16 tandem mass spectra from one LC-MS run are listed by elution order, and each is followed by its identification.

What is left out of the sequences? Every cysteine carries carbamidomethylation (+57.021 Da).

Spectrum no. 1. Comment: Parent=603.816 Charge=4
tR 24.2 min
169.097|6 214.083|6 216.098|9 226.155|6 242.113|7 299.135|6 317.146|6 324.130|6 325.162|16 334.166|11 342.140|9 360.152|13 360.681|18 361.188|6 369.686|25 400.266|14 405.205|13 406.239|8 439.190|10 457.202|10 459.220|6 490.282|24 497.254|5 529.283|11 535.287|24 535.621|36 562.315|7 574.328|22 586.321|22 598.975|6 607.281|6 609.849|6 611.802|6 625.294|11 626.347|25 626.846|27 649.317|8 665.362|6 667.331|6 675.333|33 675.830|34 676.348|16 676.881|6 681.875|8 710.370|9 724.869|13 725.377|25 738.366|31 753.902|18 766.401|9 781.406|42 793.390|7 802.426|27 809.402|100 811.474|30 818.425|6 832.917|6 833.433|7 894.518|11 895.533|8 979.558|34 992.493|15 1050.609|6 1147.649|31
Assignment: [Carbamyl]-THRGATAAPGSGSAPAPAPKPEAAAK - high
What each peak is:
int(AP)	169.097
int(GSA)	216.098
int(PK)	226.155
int(PGS)	242.113
int(PGSG)	299.135
b6-H2O^2	325.162
b6^2	334.166
b7-H2O^2	360.681
b7^2	369.686
b8^2	405.205
y8^2	406.239
int(PGSGSA)	457.202
y10^2	490.282
y18^3	535.287
y18^3 13C	535.621
y12^2	574.328
y6	586.321
y13^2	609.849
b6-H2O	649.317
b6	667.331
y15^2	681.875
a7	710.370
b7	738.366
y17^2	753.902
a8	781.406
y18^2	802.426
b8	809.402
y8	811.474
y10	979.558
y12	1147.649

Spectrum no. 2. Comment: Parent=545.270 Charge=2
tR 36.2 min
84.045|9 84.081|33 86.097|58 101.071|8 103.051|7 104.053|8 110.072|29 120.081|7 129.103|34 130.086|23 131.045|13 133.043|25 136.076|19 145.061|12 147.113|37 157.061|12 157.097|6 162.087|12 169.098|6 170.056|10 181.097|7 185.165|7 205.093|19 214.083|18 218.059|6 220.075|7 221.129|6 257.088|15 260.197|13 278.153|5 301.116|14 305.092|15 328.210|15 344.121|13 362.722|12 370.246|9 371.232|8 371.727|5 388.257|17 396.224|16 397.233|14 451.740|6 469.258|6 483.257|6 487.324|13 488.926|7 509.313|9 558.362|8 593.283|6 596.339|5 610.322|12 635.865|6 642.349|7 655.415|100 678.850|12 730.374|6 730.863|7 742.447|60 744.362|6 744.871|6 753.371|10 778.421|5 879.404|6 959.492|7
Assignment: [Carbamyl]-SGCSPAVQIK - very high
What each peak is:
imm Q-NH3	84.045
imm K-NH3	84.081
imm L/I	86.097
imm Q	101.071
a1	103.051
y1-H2O	129.103
y1-NH3	130.086
b1	131.045
imm C(cam)	133.043
y1	147.113
int(PA)	169.098
b2-H2O	170.056
int(GC)	218.059
y2	260.197
int(GCS)	305.092
y6^2	328.210
y7-H2O^2	362.722
y3-H2O	370.246
y3-NH3	371.232
y7^2	371.727
y3	388.257
int(PAVQ)	396.224
y8^2	451.740
y4	487.324
int(PAVQI)	509.313
y5	558.362
y6	655.415
y7	742.447
y9	959.492

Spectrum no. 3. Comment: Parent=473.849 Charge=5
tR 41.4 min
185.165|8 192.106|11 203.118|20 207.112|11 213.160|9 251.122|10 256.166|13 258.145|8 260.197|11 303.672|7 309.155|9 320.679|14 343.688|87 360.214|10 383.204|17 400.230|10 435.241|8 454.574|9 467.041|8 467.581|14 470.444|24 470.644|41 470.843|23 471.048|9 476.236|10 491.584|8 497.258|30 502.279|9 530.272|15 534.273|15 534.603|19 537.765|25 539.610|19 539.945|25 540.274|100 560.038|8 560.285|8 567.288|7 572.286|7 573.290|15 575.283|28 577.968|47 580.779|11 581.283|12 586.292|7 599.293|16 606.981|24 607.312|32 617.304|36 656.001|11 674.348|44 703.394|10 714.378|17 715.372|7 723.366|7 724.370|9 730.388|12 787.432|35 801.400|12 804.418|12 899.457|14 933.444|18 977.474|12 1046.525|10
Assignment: KRDFSLEQLRQYDGSRNPR - high
What each peak is:
b3-NH3^2	192.106
b5-NH3^2	309.155
y6^2	343.688
b3-NH3	383.204
b3	400.230
y11^3	454.574
p-NH3^5	470.444
p-NH3^5 13C	470.644
p-NH3^5 13C2	470.843
p-NH3^5 13C3	471.048
y12^3	497.258
b4-NH3	530.272
y13^3	540.274
y14^3	577.968
y15^3	606.981
y15^3 13C	607.312
b5-NH3	617.304
y16^3	656.001
b6-NH3	730.388
y7	801.400

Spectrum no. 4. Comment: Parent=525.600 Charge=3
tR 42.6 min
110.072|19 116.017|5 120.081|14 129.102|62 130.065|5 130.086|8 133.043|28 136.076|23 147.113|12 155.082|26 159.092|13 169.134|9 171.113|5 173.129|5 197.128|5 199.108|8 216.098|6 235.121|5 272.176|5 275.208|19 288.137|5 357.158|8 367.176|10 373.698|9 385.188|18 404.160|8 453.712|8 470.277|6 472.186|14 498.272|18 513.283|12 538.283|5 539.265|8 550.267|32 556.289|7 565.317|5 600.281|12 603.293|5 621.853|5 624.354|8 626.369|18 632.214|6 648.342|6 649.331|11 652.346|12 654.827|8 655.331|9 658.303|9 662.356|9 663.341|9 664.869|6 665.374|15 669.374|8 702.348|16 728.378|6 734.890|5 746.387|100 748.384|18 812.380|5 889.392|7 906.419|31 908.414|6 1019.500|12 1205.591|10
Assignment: [Carbamyl]-KPTWICPVCDKK - very high
What each peak is:
y1-H2O	129.102
y1-NH3	130.086
imm C(cam)	133.043
y1	147.113
imm W	159.092
int(PV-CO)	169.134
int(PT-CO)	171.113
int(PV)	197.128
int(PT)	199.108
y2	275.208
int(TW)	288.137
int(CPV)	357.158
int(PTW-H2O)	367.176
y6^2	373.698
int(PTW)	385.188
int(CDK)	404.160
y7^2	453.712
int(PVCD)	472.186
int(PTWI)	498.272
b4-H2O	538.283
b4-NH3	539.265
y4	550.267
b4	556.289
int(PVCDK)	600.281
y9^2	603.293
y5	649.331
b5-NH3	652.346
int(PTWIC)	658.303
b5	669.374
y11^2	702.348
y6-H2O	728.378
y6	746.387
b6-NH3	812.380
y7-NH3	889.392
y7	906.419
y8	1019.500
y9	1205.591

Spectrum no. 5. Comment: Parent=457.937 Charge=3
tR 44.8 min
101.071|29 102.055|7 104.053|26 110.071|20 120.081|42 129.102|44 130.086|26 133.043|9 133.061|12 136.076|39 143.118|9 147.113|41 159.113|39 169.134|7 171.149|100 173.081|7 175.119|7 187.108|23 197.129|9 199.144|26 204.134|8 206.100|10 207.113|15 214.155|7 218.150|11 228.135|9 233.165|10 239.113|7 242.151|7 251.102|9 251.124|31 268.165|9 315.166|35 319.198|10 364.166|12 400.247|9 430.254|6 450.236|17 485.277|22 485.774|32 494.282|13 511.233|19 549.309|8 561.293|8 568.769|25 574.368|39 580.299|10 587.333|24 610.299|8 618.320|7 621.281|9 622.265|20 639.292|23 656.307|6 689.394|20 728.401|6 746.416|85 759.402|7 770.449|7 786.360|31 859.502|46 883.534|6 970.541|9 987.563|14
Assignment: VVSVQLGDGTRLK - very high
What each peak is:
imm Q	101.071
y1-H2O	129.102
y1-NH3	130.086
y1	147.113
int(VS-CO)	159.113
a2	171.149
int(VS)	187.108
b2	199.144
int(QL-CO)	214.155
int(VQ)	228.135
int(QL)	242.151
b3-H2O	268.165
int(SVQ)	315.166
y8^2	430.254
y9-H2O^2	485.277
y9-NH3^2	485.774
y9^2	494.282
y5	574.368
y11^2	587.333
y6	689.394
y7-H2O	728.401
y7	746.416
y8	859.502
y9-NH3	970.541
y9	987.563

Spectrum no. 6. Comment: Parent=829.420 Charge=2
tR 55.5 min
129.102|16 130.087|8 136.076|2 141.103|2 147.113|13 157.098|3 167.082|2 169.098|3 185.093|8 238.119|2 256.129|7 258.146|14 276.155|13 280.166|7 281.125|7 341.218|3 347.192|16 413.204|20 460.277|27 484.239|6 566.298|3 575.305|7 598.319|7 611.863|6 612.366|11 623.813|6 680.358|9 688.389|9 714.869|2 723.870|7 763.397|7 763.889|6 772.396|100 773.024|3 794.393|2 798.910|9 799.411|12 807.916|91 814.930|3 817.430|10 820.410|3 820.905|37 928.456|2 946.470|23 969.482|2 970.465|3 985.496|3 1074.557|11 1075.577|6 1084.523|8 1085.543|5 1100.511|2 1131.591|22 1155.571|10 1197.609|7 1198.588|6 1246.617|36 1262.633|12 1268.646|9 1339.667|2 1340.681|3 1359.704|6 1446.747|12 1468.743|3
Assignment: [Carbamyl]-APSIDGKEELDLAEK - very high
What each peak is:
y1-H2O	129.102
y1-NH3	130.087
y1	147.113
int(PS-CO)	157.098
int(PS-H2O)	167.082
int(PS)	185.093
y2-H2O	258.146
y2	276.155
b3-H2O	281.125
y3	347.192
int(PSID)	413.204
y4	460.277
y10^2	566.298
y5	575.305
int(PSIDGK)	598.319
y11^2	623.813
y12^2	680.358
y6	688.389
y13-H2O^2	714.869
y13^2	723.870
y14-H2O^2	763.397
y14-NH3^2	763.889
y14^2	772.396
y7	817.430
p-H2O^2	820.410
p-NH3^2	820.905
y8-H2O	928.456
y8	946.470
y10	1131.591
y11	1246.617
y12	1359.704
y13	1446.747

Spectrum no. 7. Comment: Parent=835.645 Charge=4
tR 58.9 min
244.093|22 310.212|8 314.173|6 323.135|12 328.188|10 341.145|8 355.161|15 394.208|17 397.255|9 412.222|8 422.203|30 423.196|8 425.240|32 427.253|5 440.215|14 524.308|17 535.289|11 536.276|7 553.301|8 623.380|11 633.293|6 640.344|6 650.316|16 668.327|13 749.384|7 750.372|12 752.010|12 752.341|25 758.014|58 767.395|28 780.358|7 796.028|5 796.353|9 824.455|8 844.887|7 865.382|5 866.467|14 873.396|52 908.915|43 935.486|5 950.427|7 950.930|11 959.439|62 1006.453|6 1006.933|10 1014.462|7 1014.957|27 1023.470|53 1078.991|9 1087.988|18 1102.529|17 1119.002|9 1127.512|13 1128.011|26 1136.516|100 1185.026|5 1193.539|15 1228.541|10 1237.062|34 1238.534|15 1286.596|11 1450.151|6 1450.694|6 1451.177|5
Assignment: ENPVLDVVSNPEQTAGEERGDGNSGFNEHLK isolated at M+1 - high
What each peak is:
b2	244.093
int(PVL)	310.212
int(DVV)	314.173
b3-H2O	323.135
int(VLD)	328.188
b3	341.145
int(PEQ)	355.161
y6^2	394.208
y3	397.255
a4	412.222
b4-H2O	422.203
int(PVLD)	425.240
int(VLDV)	427.253
b4	440.215
int(PVLDV)	524.308
b5-H2O	535.289
b5-NH3	536.276
b5	553.301
int(PVLDVV)	623.380
y5	640.344
b6-H2O	650.316
b6	668.327
b7-H2O	749.384
b7-NH3	750.372
y21^3	758.014
b7	767.395
y14^2	780.358
y22^3	796.028
y15^2	844.887
b8	866.467
y16^2	873.396
y17^2	908.915
b9-H2O	935.486
y18-H2O^2	950.427
y18-NH3^2	950.930
y18^2	959.439
y19-H2O^2	1014.462
y19-NH3^2	1014.957
y19^2	1023.470
y20-H2O^2	1078.991
y20^2	1087.988
y10	1102.529
y21-H2O^2	1127.512
y21-NH3^2	1128.011
y21^2	1136.516
y22-NH3^2	1185.026
y22^2	1193.539
y23-NH3^2	1228.541
y23^2	1237.062
y24^2	1286.596

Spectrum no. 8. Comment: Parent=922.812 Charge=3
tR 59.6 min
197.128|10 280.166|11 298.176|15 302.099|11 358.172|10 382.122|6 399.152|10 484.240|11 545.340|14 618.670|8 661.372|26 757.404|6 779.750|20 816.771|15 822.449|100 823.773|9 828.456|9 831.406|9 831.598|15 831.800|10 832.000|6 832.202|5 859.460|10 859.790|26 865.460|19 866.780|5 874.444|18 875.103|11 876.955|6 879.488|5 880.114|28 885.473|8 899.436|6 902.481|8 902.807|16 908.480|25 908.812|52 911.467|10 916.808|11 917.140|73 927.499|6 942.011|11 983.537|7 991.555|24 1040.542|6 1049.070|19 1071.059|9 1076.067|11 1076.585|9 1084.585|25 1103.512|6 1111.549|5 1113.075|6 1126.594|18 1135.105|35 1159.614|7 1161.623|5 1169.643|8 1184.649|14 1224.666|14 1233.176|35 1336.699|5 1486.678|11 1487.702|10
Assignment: [Carbamyl]-EEPVTADVINPMALRQREELREK - high
What each peak is:
int(PVT-H2O)	280.166
int(PVT)	298.176
b2	302.099
b3	399.152
int(PVTAD)	484.240
y4	545.340
y21^3	822.449
y13^2	828.456
b15-H2O^2	831.406
y22^3	865.460
y14-NH3^2	876.955
y14^2	885.473
p-H2O^3	916.808
p-NH3^3	917.140
y15^2	942.011
y16^2	991.555
y17-NH3^2	1040.542
y17^2	1049.070
y18-NH3^2	1076.067
y18^2	1084.585
y19-NH3^2	1126.594
y19^2	1135.105
y20^2	1184.649
y21-NH3^2	1224.666
y21^2	1233.176

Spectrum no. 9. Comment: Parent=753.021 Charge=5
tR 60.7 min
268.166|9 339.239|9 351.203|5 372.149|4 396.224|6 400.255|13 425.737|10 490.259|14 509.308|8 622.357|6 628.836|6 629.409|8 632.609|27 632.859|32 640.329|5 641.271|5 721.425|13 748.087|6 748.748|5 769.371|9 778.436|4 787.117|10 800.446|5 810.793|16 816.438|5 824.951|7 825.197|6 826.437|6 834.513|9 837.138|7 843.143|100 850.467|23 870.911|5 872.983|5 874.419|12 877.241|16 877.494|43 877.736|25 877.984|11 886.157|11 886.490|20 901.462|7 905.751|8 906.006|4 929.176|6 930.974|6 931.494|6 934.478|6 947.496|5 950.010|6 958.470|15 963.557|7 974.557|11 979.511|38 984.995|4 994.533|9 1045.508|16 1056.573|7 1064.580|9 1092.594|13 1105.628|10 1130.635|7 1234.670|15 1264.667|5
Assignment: [Carbamyl]-VLPIKPADVEEPAVPQTPRVASIQGRPQDTKPGVK - high
What each peak is:
int(PAV)	268.166
int(PIK)	339.239
int(AVPQ)	396.224
y4	400.255
int(PIKPAD)	622.357
y6	629.409
y22^3	787.117
y23^3	810.793
y24^3	843.143
y25^3	886.157
y25^3 13C	886.490
y26^3	929.176
y30^3	1056.573
b10	1105.628
y21^2	1130.635
b11	1234.670

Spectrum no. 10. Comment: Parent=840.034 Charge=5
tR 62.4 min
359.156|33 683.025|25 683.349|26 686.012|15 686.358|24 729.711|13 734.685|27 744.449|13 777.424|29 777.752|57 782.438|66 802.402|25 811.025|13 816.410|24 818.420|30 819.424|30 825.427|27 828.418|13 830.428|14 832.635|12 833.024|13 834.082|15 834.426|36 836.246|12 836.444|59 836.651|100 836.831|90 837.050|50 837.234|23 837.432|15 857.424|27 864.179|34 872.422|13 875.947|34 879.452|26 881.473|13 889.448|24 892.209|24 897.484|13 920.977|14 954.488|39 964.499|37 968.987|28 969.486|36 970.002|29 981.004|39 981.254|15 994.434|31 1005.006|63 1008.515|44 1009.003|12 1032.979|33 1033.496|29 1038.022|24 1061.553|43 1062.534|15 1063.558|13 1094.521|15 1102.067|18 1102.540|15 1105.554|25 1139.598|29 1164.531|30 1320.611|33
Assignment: EAIYSGYIRNRKPSDSVHITNDDERFLHHLIIEEK isolated at M+1 - high; or EAIYSGYIRN[Deamidated]RKPSDSVHITNDDERFLHHLIIEEK - very low
What each peak is, taking the likeliest candidate:
b19^3	729.711
y6	744.449
y12^2	782.438
b14^2	818.420
p-H2O^5	836.246
p-NH3^5	836.444
p-NH3^5 13C	836.651
b15^2	875.947
y15^2	954.488
b17^2	968.987
b17^2 13C	969.486
y16^2	1005.006
y17^2	1061.553
b28^3	1105.554

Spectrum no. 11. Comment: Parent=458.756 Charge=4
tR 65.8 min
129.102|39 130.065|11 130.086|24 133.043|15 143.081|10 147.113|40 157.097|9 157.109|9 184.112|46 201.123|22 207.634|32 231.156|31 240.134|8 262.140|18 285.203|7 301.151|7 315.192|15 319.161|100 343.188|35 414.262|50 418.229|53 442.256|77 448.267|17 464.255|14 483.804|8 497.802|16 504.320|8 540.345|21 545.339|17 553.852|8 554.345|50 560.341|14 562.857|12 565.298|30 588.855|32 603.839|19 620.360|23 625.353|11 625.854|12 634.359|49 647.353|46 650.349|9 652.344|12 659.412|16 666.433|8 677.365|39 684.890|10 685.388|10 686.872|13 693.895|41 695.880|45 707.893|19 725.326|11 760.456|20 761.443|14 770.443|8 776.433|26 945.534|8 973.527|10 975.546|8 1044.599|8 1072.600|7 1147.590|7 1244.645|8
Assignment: RWVPSLRVICFVGDK - very high
What each peak is:
y1-H2O	129.102
y1-NH3	130.086
imm C(cam)	133.043
y1	147.113
int(VG)	157.097
int(SL)	201.123
y2	262.140
y3-H2O	301.151
a2	315.192
y3	319.161
b2	343.188
a3	414.262
y4	418.229
b3	442.256
b7^2	448.267
y12^3	464.255
b8^2	497.802
b9-H2O^2	545.339
b9^2	554.345
y5	565.298
y10^2	603.839
b10-H2O^2	625.353
b10-H2O^2 13C	625.854
b10^2	634.359
y11^2	647.353
int(PSLRVI)	666.433
y12-H2O^2	686.872
y12^2	695.880
b11^2	707.893
y6	725.326

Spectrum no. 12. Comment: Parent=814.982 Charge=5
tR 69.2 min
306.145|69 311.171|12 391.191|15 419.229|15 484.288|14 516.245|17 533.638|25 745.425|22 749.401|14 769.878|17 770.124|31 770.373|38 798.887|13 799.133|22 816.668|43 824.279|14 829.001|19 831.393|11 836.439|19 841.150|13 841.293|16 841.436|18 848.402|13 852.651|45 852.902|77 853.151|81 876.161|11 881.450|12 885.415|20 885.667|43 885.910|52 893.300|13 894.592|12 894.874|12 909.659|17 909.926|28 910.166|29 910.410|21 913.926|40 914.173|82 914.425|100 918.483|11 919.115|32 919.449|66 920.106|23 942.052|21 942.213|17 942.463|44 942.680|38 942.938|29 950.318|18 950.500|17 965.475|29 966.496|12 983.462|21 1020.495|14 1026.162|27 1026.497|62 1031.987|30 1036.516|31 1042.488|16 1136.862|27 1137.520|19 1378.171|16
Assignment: AAYLNMSEDPSHPSMALNTRFAEVECLAESHQHLSK - high
What each peak is:
b3	306.145
b4	419.229
y4	484.288
b5-NH3	516.245
y6	749.401
y7	836.439
y24^3	919.115
y24^3 13C	919.449
y8	965.475
y27^3	1026.162
y27^3 13C	1026.497
y9	1036.516
y24^2	1378.171

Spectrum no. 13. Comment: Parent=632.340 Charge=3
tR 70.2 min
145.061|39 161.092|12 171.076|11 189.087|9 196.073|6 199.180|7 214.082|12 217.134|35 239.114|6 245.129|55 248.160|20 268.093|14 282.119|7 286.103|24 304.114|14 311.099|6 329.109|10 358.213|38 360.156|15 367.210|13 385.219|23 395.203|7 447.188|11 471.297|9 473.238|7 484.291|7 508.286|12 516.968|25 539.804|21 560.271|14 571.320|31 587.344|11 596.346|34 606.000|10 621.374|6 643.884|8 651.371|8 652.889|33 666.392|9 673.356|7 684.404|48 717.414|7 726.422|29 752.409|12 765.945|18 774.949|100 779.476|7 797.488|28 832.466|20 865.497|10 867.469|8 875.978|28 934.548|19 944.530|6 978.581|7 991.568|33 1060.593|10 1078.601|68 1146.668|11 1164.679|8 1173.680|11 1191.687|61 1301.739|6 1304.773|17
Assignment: [Carbamyl]-TSDPFILSGHILSVHTK - very high
What each peak is:
b1	145.061
b2-H2O	214.082
int(PF-CO)	217.134
int(HT)	239.114
int(PF)	245.129
y2	248.160
int(SGH)	282.119
b3-H2O	329.109
int(PFI)	358.213
int(DPF)	360.156
y3-H2O	367.210
y3	385.219
int(LSGH)	395.203
int(SDPF)	447.188
int(PFIL)	471.297
int(DPFI)	473.238
y4	484.291
y14^3	516.968
y10^2	539.804
y5	571.320
y11-H2O^2	587.344
y11^2	596.346
y12-H2O^2	643.884
y12^2	652.889
y6-H2O	666.392
y6	684.404
y13-H2O^2	717.414
y13^2	726.422
y14-H2O^2	765.945
y14^2	774.949
y7-H2O	779.476
y7	797.488
y15^2	832.466
y16-NH3^2	867.469
y16^2	875.978
y8	934.548
y9	991.568
y10-H2O	1060.593
y10	1078.601
y11-H2O	1173.680
y11	1191.687
y12	1304.773

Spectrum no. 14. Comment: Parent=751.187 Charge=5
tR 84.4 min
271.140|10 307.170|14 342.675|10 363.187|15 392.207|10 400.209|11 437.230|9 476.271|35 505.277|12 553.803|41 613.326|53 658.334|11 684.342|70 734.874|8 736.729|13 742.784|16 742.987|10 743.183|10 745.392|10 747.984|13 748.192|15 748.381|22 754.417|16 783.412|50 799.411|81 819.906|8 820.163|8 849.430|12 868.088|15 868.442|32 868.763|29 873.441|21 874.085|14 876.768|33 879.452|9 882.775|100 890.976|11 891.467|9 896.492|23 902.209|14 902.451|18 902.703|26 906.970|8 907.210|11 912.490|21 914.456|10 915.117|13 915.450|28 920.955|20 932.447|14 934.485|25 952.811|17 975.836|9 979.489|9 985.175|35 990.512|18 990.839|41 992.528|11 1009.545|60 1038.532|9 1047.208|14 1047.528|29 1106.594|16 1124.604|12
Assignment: [Carbamyl]-ARDINAVLIDMERQGDVYRQGTTPPIWHLTDK - high
What each peak is:
y5^2	307.170
b6^2	342.675
y3	363.187
b7^2	392.207
y6^2	400.209
int(IWH)	437.230
y4	476.271
y8^2	505.277
y9^2	553.803
y5	613.326
b6	684.342
b7	783.412
y6	799.411
y22^3	876.768
b8-NH3	879.452
b23^3	882.775
b8	896.492
y15^2	906.970
y7	912.490
b24^3	915.117
b24^3 13C	915.450
b16^2	920.955
y24^3	952.811
b26^3	985.175
y25^3	990.512
y25^3 13C	990.839
y8-NH3	992.528
y8	1009.545
b27^3	1047.208
y9	1106.594
b10	1124.604

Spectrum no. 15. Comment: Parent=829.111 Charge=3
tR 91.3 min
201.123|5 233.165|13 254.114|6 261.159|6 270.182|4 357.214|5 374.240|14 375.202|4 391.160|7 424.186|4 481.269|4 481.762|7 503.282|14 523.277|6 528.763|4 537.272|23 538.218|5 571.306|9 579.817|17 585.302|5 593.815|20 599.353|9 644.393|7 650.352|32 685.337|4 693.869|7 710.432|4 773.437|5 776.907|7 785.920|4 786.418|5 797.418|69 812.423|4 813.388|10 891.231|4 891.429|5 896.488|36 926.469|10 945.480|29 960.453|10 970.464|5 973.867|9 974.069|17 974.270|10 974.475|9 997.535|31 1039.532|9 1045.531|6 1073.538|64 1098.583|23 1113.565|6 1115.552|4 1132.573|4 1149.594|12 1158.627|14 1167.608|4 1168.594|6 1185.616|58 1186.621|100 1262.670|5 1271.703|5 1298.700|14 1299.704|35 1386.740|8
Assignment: LFNLREGDQLLSTTVFFENIK isolated at M+1 - high
What each peak is:
int(LS)	201.123
a2	233.165
b2	261.159
y3-NH3	357.214
y3	374.240
b3	375.202
int(FEN)	391.160
int(FFE)	424.186
y4	503.282
b9-NH3^2	528.763
b9^2	537.272
b10-NH3^2	585.302
b10^2	593.815
b5	644.393
y5	650.352
b12^2	693.869
b6	773.437
b14-H2O^2	785.920
b14-H2O^2 13C	786.418
y6	797.418
y7	896.488
b8	945.480
y8	997.535
b9	1073.538
y9	1098.583
a10	1158.627
y10-H2O	1167.608
y10	1185.616
b10	1186.621
a11	1271.703
y11	1298.700
b11	1299.704
b12	1386.740

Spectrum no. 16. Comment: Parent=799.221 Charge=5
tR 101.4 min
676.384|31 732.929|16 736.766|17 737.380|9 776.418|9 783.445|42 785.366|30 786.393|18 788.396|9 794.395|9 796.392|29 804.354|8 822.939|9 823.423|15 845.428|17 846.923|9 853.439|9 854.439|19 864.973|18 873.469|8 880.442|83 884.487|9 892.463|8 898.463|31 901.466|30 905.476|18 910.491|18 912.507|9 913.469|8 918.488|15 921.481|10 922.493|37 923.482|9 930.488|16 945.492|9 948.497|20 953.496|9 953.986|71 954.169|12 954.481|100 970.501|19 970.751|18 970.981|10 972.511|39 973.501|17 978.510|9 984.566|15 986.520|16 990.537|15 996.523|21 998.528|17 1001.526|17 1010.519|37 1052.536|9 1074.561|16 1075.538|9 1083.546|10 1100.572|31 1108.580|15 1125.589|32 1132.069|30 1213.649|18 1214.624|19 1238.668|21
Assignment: LSEFGIRNGSRLQADDFLQDYTLLINILHSEDLGK isolated at M+1 - high
What each peak is:
y12^2	676.384
y13^2	732.929
y14^2	783.445
y7	785.366
b15^2	822.939
y15^2	864.973
b16^2	880.442
y8	898.463
y16^2	922.493
b17^2	953.986
b17^2 13C	954.481
y17^2	986.520
b18-H2O^2	1001.526
b18^2	1010.519
b19^2	1074.561
y10-NH3	1108.580
y10	1125.589
b20^2	1132.069
y11	1238.668

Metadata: The specimen is from Homo sapiens. Proteins were cut into peptides with trypsin. Fragmentation: HCD.